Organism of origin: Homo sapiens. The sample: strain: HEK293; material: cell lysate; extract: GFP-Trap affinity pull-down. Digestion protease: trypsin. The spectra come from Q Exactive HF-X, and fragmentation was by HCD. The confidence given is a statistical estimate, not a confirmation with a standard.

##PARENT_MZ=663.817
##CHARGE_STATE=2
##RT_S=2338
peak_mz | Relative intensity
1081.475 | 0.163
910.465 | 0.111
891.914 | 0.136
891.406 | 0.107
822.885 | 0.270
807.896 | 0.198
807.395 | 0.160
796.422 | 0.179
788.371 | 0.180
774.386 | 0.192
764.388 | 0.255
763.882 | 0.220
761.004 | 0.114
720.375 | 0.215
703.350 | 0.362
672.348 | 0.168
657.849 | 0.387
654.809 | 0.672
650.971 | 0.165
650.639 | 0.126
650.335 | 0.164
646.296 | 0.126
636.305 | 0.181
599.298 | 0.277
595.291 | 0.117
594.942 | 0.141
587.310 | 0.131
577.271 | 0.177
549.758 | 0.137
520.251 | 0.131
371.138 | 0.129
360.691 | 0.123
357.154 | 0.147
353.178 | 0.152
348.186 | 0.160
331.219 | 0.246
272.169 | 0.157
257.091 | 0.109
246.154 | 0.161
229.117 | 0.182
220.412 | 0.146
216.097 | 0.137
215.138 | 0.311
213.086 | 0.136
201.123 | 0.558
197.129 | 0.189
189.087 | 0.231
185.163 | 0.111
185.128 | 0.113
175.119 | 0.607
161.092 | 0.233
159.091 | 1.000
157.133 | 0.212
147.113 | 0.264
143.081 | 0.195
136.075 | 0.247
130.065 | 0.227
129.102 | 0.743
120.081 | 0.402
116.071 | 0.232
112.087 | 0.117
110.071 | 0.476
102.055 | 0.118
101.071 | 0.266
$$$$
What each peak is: [(175.119, "y1 +R"), (331.219, "y2 +R"), (720.375, "y5 +PYE"), (360.691, "y5++"), (549.758, "y9++"), (599.298, "y10++ +V"), (229.117, "b2 +EV"), (703.350, "y5-NH3"), (774.386, "y6-NH3"), (1081.475, "y9-NH3"), (371.138, "b4-H2O"), (102.055, "a1"), (201.123, "a2"), (654.809, "precursor-H2O++"), (112.087, "immonium R-NH3"), (120.081, "immonium F"), (136.075, "immonium Y")]
Top hit: EVCGFAPYERR
Posterior probability: 0.99
Modifications: none; Calculated mass: 1325.6187 Da; Matched intensity: 32%; Protein: Large ribosomal subunit protein eL36 (RPL36, Q9Y3U8); Residues: 46-56; Observed mass: 1325.619 Da; Residues the ladder does not order: C3-A6, P7-E9